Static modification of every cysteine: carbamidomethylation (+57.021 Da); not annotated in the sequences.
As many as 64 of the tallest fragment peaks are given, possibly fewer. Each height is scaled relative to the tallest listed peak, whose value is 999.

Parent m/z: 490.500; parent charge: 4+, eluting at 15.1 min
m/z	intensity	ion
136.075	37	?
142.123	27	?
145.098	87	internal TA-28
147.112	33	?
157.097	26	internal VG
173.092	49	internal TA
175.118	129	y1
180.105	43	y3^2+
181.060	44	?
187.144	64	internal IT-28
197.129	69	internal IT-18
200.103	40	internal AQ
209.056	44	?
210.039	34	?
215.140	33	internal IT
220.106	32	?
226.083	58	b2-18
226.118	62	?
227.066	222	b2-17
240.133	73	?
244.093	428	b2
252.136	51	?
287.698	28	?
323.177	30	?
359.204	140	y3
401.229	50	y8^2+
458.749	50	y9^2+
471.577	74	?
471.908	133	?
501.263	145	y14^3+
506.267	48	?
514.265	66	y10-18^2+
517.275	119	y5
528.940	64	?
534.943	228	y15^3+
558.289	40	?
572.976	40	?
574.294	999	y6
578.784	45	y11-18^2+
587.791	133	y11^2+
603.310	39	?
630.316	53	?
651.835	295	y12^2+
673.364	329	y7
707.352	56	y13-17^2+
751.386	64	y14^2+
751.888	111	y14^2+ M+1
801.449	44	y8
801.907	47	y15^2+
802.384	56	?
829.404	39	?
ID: DQITAQKEEDKVGGTPSR
P(correct): 99%
PTMs: none | Molecular formula: C80H135N25O32 | Calculated monoisotopic mass: 1957.9705 Da | Bond coverage: 12 of 17 | Protein's organism: Homo sapiens

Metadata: The sample was obtained from Homo sapiens. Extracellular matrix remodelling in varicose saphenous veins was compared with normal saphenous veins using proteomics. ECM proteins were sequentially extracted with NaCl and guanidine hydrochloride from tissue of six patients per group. The sample: material: saphenous vein tissue; clinical group: varicose vein; extract: 4 M guanidine hydrochloride extract. Spectra were acquired by HCD fragmentation.